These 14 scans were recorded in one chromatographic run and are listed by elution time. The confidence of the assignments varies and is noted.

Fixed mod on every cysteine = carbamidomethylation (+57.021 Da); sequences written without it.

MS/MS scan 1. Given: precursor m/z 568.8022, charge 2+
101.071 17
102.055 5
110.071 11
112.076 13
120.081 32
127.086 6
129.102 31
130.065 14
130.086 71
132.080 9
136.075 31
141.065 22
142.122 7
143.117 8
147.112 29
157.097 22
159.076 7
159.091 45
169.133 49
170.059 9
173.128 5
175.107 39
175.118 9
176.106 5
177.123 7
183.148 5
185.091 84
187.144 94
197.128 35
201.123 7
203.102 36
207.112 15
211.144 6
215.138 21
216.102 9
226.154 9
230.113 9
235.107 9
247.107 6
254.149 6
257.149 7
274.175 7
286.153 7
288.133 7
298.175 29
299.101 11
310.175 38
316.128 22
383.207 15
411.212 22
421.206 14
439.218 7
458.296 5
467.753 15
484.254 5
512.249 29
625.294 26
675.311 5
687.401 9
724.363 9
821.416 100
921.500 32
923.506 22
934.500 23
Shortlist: {"TTLPVWEYK": 0.99}
Mods: none
Mass error: -1.3 ppm
Measured neutral mass: 1135.590 Da
Identified fragments:
m/z 821.42: y6
m/z 187.14: internal TL-CO
m/z 185.09: b2-H2O
m/z 130.09: y1-NH3
m/z 169.13: internal PV-CO
m/z 159.09: imm(W)
m/z 175.11: a2
m/z 310.18: y2
m/z 203.10: b2
m/z 197.13: internal PV
m/z 129.10: y1-H2O
m/z 136.08: imm(Y)
m/z 298.18: b3-H2O
m/z 147.11: y1
m/z 512.25: internal PVWE
m/z 625.29: y4
m/z 934.50: y7
m/z 411.21: y6^2+
m/z 316.13: internal WE
m/z 215.14: internal TL
m/z 467.75: y7^2+
m/z 383.21: internal PVW
m/z 421.21: y3-H2O
m/z 724.36: y5
m/z 286.15: internal VW
m/z 439.22: y3
m/z 288.13: internal WE-CO
m/z 211.14: internal LP
m/z 675.31: internal PVWEY
m/z 102.06: imm(E)
m/z 183.15: internal LP-CO

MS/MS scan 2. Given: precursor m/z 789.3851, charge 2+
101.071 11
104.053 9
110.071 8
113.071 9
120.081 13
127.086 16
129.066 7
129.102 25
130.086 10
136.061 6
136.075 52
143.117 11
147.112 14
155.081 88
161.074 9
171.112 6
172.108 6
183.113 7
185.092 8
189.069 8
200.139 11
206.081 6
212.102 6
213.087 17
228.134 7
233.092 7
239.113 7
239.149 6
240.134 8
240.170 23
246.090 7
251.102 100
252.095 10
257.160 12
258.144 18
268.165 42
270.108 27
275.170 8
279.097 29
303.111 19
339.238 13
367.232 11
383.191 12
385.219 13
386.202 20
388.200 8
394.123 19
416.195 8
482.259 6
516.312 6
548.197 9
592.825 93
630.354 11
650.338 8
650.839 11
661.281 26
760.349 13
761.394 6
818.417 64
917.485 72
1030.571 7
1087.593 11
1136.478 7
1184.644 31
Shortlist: {"DYDPGIVGMNLQQK": 0.99}
Mods: none
Mass error: +0.1 ppm
Measured neutral mass: 1576.756 Da
Identified fragments:
m/z 251.10: a2
m/z 592.83: y11^2+
m/z 155.08: internal PG
m/z 917.49: y8
m/z 818.42: y7
m/z 136.08: imm(Y)
m/z 268.17: internal PGI
m/z 1184.64: y11
m/z 279.10: b2
m/z 270.11: internal DPG
m/z 661.28: b6
m/z 129.10: y1-H2O
m/z 386.20: y3-NH3
m/z 394.12: b3
m/z 303.11: internal GMN
m/z 258.14: y2-NH3
m/z 213.09: internal DP
m/z 127.09: internal PG-CO
m/z 147.11: y1
m/z 760.35: b7
m/z 385.22: y3-H2O
m/z 383.19: internal DPGI
m/z 257.16: y2-H2O
m/z 143.12: internal GI-CO
m/z 1087.59: y10
m/z 650.84: y12^2+ 13C
m/z 367.23: internal PGIV
m/z 630.35: y5
m/z 200.14: internal NL-CO
m/z 101.07: imm(Q)
m/z 130.09: y1-NH3
m/z 104.05: imm(M)
m/z 161.07: internal GM-CO
m/z 548.20: b5
m/z 275.17: y2
m/z 189.07: internal GM
m/z 650.34: y12^2+
m/z 416.20: internal GMNL
m/z 185.09: internal DP-CO
m/z 1030.57: y9
m/z 246.09: internal MN
m/z 228.13: internal NL
m/z 171.11: internal GI
m/z 761.39: y6
m/z 516.31: y4

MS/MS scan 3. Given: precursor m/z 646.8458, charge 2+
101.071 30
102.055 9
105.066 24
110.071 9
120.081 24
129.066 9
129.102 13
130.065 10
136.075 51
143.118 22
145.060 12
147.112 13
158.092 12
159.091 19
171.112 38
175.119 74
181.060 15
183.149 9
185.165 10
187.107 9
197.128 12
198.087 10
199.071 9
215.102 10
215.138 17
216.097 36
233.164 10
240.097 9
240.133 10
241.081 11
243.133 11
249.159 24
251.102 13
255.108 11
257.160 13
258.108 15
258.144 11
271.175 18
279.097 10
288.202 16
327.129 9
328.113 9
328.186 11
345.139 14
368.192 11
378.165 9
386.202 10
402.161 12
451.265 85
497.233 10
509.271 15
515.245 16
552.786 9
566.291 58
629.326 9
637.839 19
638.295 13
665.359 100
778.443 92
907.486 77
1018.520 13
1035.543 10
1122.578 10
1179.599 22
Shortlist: {"LGSQEIVDYIR": 0.99}
Mods: none
Mass error: -0.1 ppm
Measured neutral mass: 1291.677 Da
Identified fragments:
m/z 665.36: y5
m/z 778.44: y6
m/z 451.27: y3
m/z 907.49: y7
m/z 175.12: y1
m/z 566.29: y4
m/z 136.08: imm(Y)
m/z 171.11: b2
m/z 216.10: internal SQ
m/z 101.07: imm(Q)
m/z 143.12: a2
m/z 1179.60: y10
m/z 637.84: prec-H2O^2+
m/z 271.18: y2-NH3
m/z 215.14: internal EI-CO
m/z 288.20: y2
m/z 515.25: b5
m/z 509.27: y8-H2O^2+
m/z 258.11: internal QE
m/z 345.14: internal SQE
m/z 251.10: internal DY-CO
m/z 1018.52: y8-NH3
m/z 402.16: internal GSQE
m/z 158.09: y1-NH3
m/z 145.06: internal GS
m/z 328.19: internal IVD
m/z 243.13: internal EI
m/z 258.14: b3
m/z 368.19: b4-H2O
m/z 215.10: internal VD
m/z 1122.58: y9
m/z 386.20: b4
m/z 198.09: internal SQ-H2O
m/z 279.10: internal DY
m/z 1035.54: y8
m/z 240.13: b3-H2O
m/z 497.23: b5-H2O
m/z 240.10: internal QE-H2O
m/z 552.79: y9-H2O^2+
m/z 378.17: internal VDY
m/z 327.13: internal SQE-H2O
m/z 187.11: internal VD-CO
m/z 102.06: imm(E)

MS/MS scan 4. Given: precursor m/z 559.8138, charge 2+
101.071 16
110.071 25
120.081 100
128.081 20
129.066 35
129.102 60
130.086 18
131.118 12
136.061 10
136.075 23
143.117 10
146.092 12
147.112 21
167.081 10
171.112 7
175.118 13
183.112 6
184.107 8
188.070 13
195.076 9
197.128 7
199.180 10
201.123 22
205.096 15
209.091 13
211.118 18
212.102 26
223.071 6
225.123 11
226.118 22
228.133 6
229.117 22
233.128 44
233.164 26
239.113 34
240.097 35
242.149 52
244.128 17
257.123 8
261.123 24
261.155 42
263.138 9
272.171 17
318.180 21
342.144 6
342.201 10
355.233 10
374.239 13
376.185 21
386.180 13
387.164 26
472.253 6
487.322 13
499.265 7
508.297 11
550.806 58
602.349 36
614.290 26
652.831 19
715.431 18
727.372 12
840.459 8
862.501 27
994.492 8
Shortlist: {"QQFIDLLNK": 0.99}
Mods: none
Mass error: -0.1 ppm
Measured neutral mass: 1117.613 Da
Identified fragments:
m/z 120.08: imm(F)
m/z 129.10: y1-H2O
m/z 550.81: prec-H2O^2+
m/z 261.16: y2
m/z 602.35: y5
m/z 240.10: b2-NH3
m/z 239.11: b2-H2O
m/z 862.50: y7
m/z 614.29: b5-H2O
m/z 387.16: b3-NH3
m/z 201.12: internal ID-CO
m/z 229.12: internal ID
m/z 376.19: internal FID
m/z 147.11: y1
m/z 130.09: y1-NH3
m/z 715.43: y6
m/z 244.13: y2-NH3
m/z 101.07: a1
m/z 374.24: y3
m/z 386.18: b3-H2O
m/z 487.32: y4
m/z 727.37: b6-H2O
m/z 342.20: internal IDL
m/z 257.12: b2
m/z 840.46: b7-H2O
m/z 499.27: b4-H2O
m/z 228.13: internal LN

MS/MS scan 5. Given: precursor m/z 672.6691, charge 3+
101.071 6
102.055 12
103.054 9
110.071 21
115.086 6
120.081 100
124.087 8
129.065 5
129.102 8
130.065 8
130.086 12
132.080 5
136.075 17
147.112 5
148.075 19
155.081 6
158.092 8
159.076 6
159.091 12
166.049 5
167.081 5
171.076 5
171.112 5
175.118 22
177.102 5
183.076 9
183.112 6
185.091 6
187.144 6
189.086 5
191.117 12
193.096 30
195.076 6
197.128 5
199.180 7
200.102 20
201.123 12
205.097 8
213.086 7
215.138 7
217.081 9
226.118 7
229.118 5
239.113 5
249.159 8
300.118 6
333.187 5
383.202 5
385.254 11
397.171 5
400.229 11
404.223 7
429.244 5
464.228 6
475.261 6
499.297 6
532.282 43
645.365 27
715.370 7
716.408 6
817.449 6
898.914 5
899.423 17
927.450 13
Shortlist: {"FGESAVTHFLPDSEVPQR": 0.90}
Mods: none
Mass error: +5.3 ppm
Measured neutral mass: 2014.985 Da
Identified fragments:
m/z 120.08: imm(F)
m/z 175.12: y1
m/z 110.07: imm(H)
m/z 927.45: y8
m/z 102.06: imm(E)
m/z 400.23: y3
m/z 158.09: y1-NH3
m/z 205.10: b2
m/z 715.37: y6
m/z 499.30: y4
m/z 300.12: internal PDS
m/z 101.07: imm(Q)
m/z 464.23: y8^2+
m/z 177.10: a2
m/z 383.20: y3-NH3

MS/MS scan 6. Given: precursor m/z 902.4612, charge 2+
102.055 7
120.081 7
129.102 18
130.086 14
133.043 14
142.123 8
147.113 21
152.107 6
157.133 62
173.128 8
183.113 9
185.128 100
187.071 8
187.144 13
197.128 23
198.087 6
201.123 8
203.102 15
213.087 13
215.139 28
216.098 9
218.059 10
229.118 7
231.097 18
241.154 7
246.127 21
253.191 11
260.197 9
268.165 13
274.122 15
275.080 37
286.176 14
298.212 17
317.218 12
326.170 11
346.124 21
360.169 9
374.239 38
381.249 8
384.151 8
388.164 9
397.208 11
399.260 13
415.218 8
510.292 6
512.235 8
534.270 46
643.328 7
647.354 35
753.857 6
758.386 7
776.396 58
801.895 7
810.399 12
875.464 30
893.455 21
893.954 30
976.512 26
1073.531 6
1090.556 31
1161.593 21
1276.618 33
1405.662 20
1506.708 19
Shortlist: {"IALTEDANTVELCGGLK": 0.99}
Mods: only the fixed ones
Mass error: -0.3 ppm
Measured neutral mass: 1802.908 Da
Identified fragments:
m/z 185.13: b2
m/z 157.13: a2
m/z 776.40: y7
m/z 534.27: y5
m/z 374.24: y4
m/z 275.08: internal CGG
m/z 647.35: y6
m/z 1276.62: y12
m/z 1090.56: y10
m/z 875.46: y8
m/z 893.95: prec-NH3^2+
m/z 215.14: internal LT
m/z 976.51: y9
m/z 197.13: internal LT-H2O
m/z 246.13: internal LC-CO
m/z 893.46: prec-H2O^2+
m/z 147.11: y1
m/z 1161.59: y11
m/z 346.12: internal TED
m/z 1405.66: y13
m/z 1506.71: y14
m/z 129.10: y1-H2O
m/z 231.10: internal TE
m/z 298.21: b3
m/z 203.10: internal TE-CO
m/z 274.12: internal LC
m/z 133.04: imm(C(cam))
m/z 130.09: y1-NH3
m/z 286.18: internal ALT
m/z 399.26: b4
m/z 268.17: internal ALT-H2O
m/z 213.09: internal TE-H2O
m/z 187.14: internal LT-CO
m/z 317.22: y3
m/z 810.40: y15^2+
m/z 218.06: internal CG
m/z 388.16: internal LCGG
m/z 183.11: internal TV-H2O
m/z 260.20: y2
m/z 216.10: internal NT
m/z 201.12: internal TV
m/z 381.25: b4-H2O
m/z 187.07: internal DA
m/z 415.22: internal ALTE
m/z 173.13: internal TV-CO
m/z 229.12: internal VE
m/z 102.06: imm(E)
m/z 758.39: y7-H2O
m/z 643.33: b6
m/z 510.29: b5-H2O
m/z 198.09: internal NT-H2O
m/z 753.86: y14^2+
m/z 1073.53: y10-NH3

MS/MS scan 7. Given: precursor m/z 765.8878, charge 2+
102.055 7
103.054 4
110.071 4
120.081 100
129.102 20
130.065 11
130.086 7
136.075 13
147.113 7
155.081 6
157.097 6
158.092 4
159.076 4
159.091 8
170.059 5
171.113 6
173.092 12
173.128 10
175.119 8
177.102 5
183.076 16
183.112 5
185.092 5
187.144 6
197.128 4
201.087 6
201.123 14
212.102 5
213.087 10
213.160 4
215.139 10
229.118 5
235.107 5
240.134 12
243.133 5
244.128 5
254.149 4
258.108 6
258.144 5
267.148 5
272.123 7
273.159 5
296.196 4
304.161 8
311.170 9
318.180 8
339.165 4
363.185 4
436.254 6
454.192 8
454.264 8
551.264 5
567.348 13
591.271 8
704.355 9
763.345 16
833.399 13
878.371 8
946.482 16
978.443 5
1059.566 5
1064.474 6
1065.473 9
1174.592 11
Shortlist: {"EAGVDIIELSAEER": 0.99}
Mods: none
Mass error: +2.4 ppm
Measured neutral mass: 1529.761 Da
Identified fragments:
m/z 183.08: b2-H2O
m/z 946.48: y8
m/z 833.40: y7
m/z 173.09: a2
m/z 1174.59: y10
m/z 704.36: y6
m/z 304.16: y2
m/z 175.12: y1
m/z 454.19: b5-H2O
m/z 591.27: y5
m/z 102.06: a1
m/z 272.12: internal GVD
m/z 258.11: b3
m/z 201.09: b2
m/z 1059.57: y9
m/z 158.09: y1-NH3
m/z 339.17: b4-H2O

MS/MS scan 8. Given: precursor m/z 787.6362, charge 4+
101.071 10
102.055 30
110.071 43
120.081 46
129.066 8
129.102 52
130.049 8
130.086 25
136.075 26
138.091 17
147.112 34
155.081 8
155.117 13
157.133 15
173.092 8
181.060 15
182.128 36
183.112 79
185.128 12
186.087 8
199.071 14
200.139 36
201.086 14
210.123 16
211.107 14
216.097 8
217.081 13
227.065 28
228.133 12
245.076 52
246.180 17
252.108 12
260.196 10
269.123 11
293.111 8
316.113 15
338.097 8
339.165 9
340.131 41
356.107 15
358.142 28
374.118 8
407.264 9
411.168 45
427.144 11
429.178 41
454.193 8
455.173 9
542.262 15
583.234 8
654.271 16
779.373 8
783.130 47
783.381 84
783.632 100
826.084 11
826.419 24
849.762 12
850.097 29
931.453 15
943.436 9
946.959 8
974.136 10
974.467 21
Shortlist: {"QVEDEALANTALHNQNQSLKEDYEFLK": 0.90}
Mods: none
Mass error: +0.0 ppm
Measured neutral mass: 3146.516 Da
Identified fragments:
m/z 783.63: prec-NH3^4+ 13C
m/z 783.38: prec-NH3^4+
m/z 129.10: y1-H2O
m/z 783.13: prec-H2O^4+
m/z 120.08: imm(F)
m/z 110.07: imm(H)
m/z 200.14: a2
m/z 147.11: y1
m/z 102.06: imm(E)
m/z 850.10: y22^3+ 13C
m/z 136.08: imm(Y)
m/z 130.09: y1-NH3
m/z 826.42: y21^3+ 13C
m/z 974.47: y25^3+ 13C
m/z 654.27: b6-H2O
m/z 210.12: b2-H2O
m/z 316.11: internal DEA
m/z 356.11: internal EDE-H2O
m/z 211.11: b2-NH3
m/z 228.13: b2
m/z 849.76: y22^3+
m/z 826.08: y21^3+
m/z 974.14: y25^3+
m/z 260.20: y2
m/z 101.07: a1
m/z 455.17: b4-NH3
m/z 943.44: y7
m/z 339.17: b3-H2O
m/z 407.26: y3
m/z 374.12: internal EDE
m/z 946.96: y15^2+
m/z 454.19: b4-H2O
m/z 583.23: b5-H2O

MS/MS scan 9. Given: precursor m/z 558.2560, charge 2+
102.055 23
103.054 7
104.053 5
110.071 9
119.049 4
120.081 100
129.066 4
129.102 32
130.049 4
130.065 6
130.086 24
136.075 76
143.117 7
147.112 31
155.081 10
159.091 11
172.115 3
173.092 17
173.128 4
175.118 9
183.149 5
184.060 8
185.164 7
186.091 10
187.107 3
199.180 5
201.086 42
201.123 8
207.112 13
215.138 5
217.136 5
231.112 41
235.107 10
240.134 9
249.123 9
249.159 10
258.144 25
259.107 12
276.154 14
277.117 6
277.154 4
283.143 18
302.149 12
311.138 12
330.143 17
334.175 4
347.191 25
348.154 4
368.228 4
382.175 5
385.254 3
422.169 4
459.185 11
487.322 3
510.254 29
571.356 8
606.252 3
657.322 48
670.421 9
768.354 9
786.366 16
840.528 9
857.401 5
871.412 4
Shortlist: {"[Gln->pyro-Glu]-QFAEFYAEK": 0.99}
Mods: cyclisation to pyroglutamate on the N-terminus
Mass error: +0.3 ppm
Measured neutral mass: 1114.497 Da
Identified fragments:
m/z 120.08: imm(F)
m/z 136.08: imm(Y)
m/z 657.32: y5
m/z 201.09: internal AE
m/z 231.11: a2
m/z 129.10: y1-H2O
m/z 147.11: y1
m/z 510.25: y4
m/z 258.14: y2-H2O
m/z 347.19: y3
m/z 130.09: y1-NH3
m/z 102.06: imm(E)
m/z 283.14: internal FY-CO
m/z 173.09: internal AE-CO
m/z 330.14: b3
m/z 786.37: y6
m/z 276.15: y2
m/z 207.11: internal YA-CO
m/z 302.15: a3
m/z 311.14: internal FY
m/z 259.11: b2
m/z 459.19: b4
m/z 235.11: internal YA
m/z 768.35: y6-H2O
m/z 249.12: internal EF-CO
m/z 277.12: internal EF
m/z 857.40: y7
m/z 382.18: internal FYA
m/z 348.15: internal FAE
m/z 606.25: b5

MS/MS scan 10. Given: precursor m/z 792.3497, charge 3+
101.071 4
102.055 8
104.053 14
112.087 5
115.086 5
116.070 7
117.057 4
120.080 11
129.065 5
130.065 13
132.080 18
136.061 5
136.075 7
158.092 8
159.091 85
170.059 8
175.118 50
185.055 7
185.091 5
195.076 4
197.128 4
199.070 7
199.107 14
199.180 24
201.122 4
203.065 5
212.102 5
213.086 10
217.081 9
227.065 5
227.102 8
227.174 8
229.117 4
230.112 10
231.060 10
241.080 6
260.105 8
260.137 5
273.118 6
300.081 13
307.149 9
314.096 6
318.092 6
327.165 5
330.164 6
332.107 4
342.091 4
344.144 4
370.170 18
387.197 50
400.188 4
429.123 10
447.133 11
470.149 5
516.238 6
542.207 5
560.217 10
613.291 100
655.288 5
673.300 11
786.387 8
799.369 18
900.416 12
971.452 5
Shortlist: {"IIDDSEIMQEDDATWPEPDR": 0.99}
Mods: none
Mass error: +0.1 ppm
Measured neutral mass: 2374.027 Da
Identified fragments:
m/z 613.29: y5
m/z 159.09: imm(W)
m/z 175.12: y1
m/z 387.20: y3
m/z 199.18: a2
m/z 370.17: y3-NH3
m/z 799.37: y6
m/z 199.11: internal PE-CO
m/z 104.05: imm(M)
m/z 300.08: internal DDS-H2O
m/z 900.42: y7
m/z 673.30: b6
m/z 447.13: internal DDSE
m/z 231.06: internal DD
m/z 213.09: internal PD
m/z 217.08: internal SE
m/z 307.15: y5^2+
m/z 227.17: b2
m/z 158.09: y1-NH3
m/z 227.10: internal PE
m/z 102.06: imm(E)
m/z 260.11: internal MQ
m/z 786.39: b7
m/z 199.07: internal SE-H2O
m/z 185.06: internal DS-H2O
m/z 516.24: y4
m/z 318.09: internal DDS
m/z 273.12: y2-NH3
m/z 314.10: internal DSE-H2O
m/z 330.16: internal SEI
m/z 203.07: internal DS
m/z 655.29: b6-H2O
m/z 971.45: y8
m/z 185.09: internal PD-CO
m/z 112.09: imm(R-NH3)
m/z 344.14: internal IDD
m/z 101.07: imm(Q)
m/z 201.12: internal ID-CO
m/z 332.11: internal DSE
m/z 229.12: internal ID
m/z 400.19: y6^2+

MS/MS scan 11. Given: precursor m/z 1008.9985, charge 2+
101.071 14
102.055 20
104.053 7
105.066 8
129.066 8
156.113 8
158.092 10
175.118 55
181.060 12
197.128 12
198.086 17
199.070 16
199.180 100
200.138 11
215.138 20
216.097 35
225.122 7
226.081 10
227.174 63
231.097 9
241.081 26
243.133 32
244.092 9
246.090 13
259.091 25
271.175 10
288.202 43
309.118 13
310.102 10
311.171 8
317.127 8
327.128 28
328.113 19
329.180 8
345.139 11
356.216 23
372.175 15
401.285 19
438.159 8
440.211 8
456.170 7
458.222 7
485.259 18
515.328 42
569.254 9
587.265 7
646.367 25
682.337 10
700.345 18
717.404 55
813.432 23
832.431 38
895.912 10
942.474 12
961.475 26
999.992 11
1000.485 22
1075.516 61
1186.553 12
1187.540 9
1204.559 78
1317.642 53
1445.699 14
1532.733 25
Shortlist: {"LLEESQLENEDAMNILR": 0.99}
Mods: none
Mass error: -0.5 ppm
Measured neutral mass: 2015.982 Da
Identified fragments:
m/z 199.18: a2
m/z 1204.56: y10
m/z 227.17: b2
m/z 1075.52: y9
m/z 175.12: y1
m/z 717.40: y6
m/z 1317.64: y11
m/z 288.20: y2
m/z 515.33: y4
m/z 832.43: y7
m/z 216.10: internal SQ
m/z 243.13: internal LE
m/z 327.13: internal ESQ-H2O
m/z 241.08: internal EE-H2O
m/z 961.48: y8
m/z 259.09: internal EE
m/z 646.37: y5
m/z 1532.73: y13
m/z 356.22: b3
m/z 813.43: b7
m/z 1000.49: prec-NH3^2+
m/z 102.06: imm(E)
m/z 215.14: internal LE-CO
m/z 401.29: y3
m/z 485.26: b4
m/z 700.35: b6
m/z 198.09: internal SQ-H2O
m/z 372.18: internal LEE
m/z 101.07: imm(Q)
m/z 1445.70: y12
m/z 246.09: internal MN
m/z 942.47: b8
m/z 1186.55: y10-H2O
m/z 345.14: internal ESQ
m/z 999.99: prec-H2O^2+
m/z 682.34: b6-H2O
m/z 158.09: y1-NH3
m/z 895.91: y15^2+
m/z 226.08: internal EN-H2O
m/z 271.18: y2-NH3
m/z 244.09: internal EN
m/z 231.10: internal EE-CO
m/z 1187.54: y10-NH3
m/z 317.13: internal AMN
m/z 311.17: internal SQL-H2O
m/z 329.18: internal SQL
m/z 225.12: internal LE-H2O
m/z 104.05: imm(M)
m/z 458.22: internal ESQL

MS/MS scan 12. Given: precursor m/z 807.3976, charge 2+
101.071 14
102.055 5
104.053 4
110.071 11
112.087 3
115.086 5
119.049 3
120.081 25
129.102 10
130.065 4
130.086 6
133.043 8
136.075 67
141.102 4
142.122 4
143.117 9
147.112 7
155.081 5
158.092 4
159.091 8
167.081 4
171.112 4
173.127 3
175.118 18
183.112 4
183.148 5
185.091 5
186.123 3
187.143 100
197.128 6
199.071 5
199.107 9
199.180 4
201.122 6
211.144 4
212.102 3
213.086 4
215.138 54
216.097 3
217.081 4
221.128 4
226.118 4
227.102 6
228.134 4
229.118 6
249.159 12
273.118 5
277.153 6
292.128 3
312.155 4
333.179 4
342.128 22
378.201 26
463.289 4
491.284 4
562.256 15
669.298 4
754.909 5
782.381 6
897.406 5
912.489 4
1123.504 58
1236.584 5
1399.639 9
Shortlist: {"TIYLPEDITFMDR": 0.99}
Mods: none
Mass error: -0.0 ppm
Measured neutral mass: 1612.781 Da
Identified fragments:
m/z 187.14: a2
m/z 136.08: imm(Y)
m/z 1123.50: y9
m/z 215.14: b2
m/z 378.20: b3
m/z 120.08: imm(F)
m/z 342.13: internal PED
m/z 175.12: y1
m/z 562.26: y9^2+
m/z 249.16: internal IY-CO
m/z 199.11: internal PE-CO
m/z 1399.64: y11
m/z 227.10: internal PE
m/z 277.15: internal IY
m/z 782.38: y6
m/z 201.12: internal DI-CO
m/z 197.13: b2-H2O
m/z 229.12: internal DI
m/z 1236.58: y10
m/z 273.12: y2-NH3
m/z 897.41: y7
m/z 183.15: internal LP-CO
m/z 102.06: imm(E)
m/z 669.30: y5
m/z 211.14: internal LP
m/z 158.09: y1-NH3
m/z 491.28: b4
m/z 104.05: imm(M)
m/z 463.29: a4
m/z 112.09: imm(R-NH3)

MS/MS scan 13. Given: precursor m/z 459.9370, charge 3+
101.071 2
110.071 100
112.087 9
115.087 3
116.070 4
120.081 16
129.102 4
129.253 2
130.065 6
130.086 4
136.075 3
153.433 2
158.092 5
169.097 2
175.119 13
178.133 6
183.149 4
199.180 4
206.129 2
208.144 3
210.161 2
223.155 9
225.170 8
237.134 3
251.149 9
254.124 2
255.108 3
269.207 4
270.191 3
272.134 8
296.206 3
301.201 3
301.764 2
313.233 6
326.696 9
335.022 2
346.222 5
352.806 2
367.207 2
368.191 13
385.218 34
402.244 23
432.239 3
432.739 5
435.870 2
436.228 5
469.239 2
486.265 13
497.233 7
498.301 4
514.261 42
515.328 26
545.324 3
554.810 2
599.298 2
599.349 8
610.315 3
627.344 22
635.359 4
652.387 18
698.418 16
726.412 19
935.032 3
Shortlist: {"RLDEIVHLLNR": 0.99}
Mods: none
Mass error: +0.2 ppm
Measured neutral mass: 1376.789 Da
Identified fragments:
m/z 110.07: imm(H)
m/z 514.26: b4
m/z 385.22: b3
m/z 515.33: y4
m/z 402.24: y3
m/z 627.34: b5
m/z 726.41: b6
m/z 652.39: y5
m/z 698.42: a6
m/z 368.19: b3-NH3
m/z 175.12: y1
m/z 486.27: a4
m/z 251.15: internal HL
m/z 223.16: internal HL-CO
m/z 112.09: imm(R-NH3)
m/z 326.70: y5^2+
m/z 599.35: a5
m/z 272.13: y2-NH3
m/z 497.23: b4-NH3
m/z 158.09: y1-NH3
m/z 635.36: y5-NH3
m/z 498.30: y4-NH3
m/z 432.24: b7^2+
m/z 270.19: b2
m/z 237.13: internal VH
m/z 610.32: b5-NH3
m/z 545.32: b9^2+
m/z 367.21: b3-H2O
m/z 554.81: y9^2+

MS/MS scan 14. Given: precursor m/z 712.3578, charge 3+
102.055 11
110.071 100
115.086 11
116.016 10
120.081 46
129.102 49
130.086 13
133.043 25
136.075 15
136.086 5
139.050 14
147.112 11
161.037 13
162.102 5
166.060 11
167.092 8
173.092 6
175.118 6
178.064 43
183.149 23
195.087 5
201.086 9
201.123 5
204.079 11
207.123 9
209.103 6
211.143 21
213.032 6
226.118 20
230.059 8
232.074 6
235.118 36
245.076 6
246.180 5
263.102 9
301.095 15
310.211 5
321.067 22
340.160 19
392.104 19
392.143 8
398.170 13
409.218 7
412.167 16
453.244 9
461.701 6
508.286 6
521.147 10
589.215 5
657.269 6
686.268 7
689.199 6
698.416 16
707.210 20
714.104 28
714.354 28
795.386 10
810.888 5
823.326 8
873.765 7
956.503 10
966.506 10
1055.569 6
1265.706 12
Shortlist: {"SALHVITEFVENPSCIYR": 0.60}
Measured neutral mass: 2134.052 Da
Identified fragments:
m/z 110.07: imm(H)
m/z 120.08: imm(F)
m/z 133.04: imm(C(cam))
m/z 136.08: imm(Y)
m/z 102.06: imm(E)
m/z 795.39: y6
m/z 409.22: b4
m/z 508.29: b5
m/z 175.12: y1

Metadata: Sample species: Brugia malayi. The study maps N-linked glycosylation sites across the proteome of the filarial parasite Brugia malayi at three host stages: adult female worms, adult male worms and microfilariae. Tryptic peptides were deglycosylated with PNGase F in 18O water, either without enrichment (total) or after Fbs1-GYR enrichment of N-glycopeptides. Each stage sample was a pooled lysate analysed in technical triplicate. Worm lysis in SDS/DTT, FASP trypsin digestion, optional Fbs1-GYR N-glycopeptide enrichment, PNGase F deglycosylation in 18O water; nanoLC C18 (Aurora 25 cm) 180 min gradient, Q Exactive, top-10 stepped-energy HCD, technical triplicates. Sample conditions: material: microfilariae; time: microfilariae; treatment: PNGase F deglycosylation in 18O water; extract: total tryptic peptides (no enrichment). Enzymatic digestion was performed using trypsin. Mass spectrometer Q Exactive, fragmentation HCD.